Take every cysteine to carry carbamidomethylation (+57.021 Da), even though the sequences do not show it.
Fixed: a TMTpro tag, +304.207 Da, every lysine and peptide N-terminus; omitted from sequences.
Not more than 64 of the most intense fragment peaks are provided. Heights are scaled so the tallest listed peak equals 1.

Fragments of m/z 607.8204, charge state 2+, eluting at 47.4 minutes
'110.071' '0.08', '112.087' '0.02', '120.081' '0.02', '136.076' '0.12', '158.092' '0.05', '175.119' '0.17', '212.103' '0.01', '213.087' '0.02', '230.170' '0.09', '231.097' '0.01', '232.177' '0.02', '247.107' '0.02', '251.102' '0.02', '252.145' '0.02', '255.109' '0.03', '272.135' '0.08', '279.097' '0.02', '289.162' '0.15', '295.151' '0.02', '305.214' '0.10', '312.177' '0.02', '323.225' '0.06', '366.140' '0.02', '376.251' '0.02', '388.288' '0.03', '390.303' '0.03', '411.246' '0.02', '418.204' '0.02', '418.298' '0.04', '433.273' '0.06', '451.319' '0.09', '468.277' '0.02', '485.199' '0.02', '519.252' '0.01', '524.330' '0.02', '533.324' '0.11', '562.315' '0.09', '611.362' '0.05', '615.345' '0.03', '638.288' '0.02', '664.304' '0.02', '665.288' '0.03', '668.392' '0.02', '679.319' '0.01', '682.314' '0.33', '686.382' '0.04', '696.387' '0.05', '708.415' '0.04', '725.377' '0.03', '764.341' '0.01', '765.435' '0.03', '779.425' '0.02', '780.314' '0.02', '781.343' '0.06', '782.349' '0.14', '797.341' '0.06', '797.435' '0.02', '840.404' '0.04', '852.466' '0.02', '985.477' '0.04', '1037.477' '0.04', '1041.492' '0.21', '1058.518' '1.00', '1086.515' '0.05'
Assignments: [(112.09, "immonium R-NH3"), (136.08, "immonium Y"), (158.09, "y1-NH3"), (175.12, "y1"), (272.14, "y2-NH3"), (289.16, "y2"), (305.21, "intact tag"), (390.30, "a1"), (418.20, "y3"), (418.30, "b1"), (519.25, "y4"), (533.32, "b2"), (664.30, "y5-H2O"), (665.29, "y5-NH3"), (668.39, "a3"), (682.31, "y5"), (696.39, "b3"), (779.43, "b4-H2O"), (780.31, "y6-NH3"), (797.34, "y6"), (797.44, "b4")]
Top hit: IN[Deamidated]YTENR
Chance of being right: 99%
Mods: deamidation on N2
Precursor mass error: -0.1 ppm
Backbone bonds with an ion: 6 of 6
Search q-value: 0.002
Neutral mass: 1213.626 Da
Order not fixed by the main ion series: none

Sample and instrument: Source species: Mus musculus. Conditions of this sample: material: chondrocytes; extract: total protein (unenriched); fraction: 06. enzyme=trypsin. Instrument of acquisition: Orbitrap Fusion Lumos.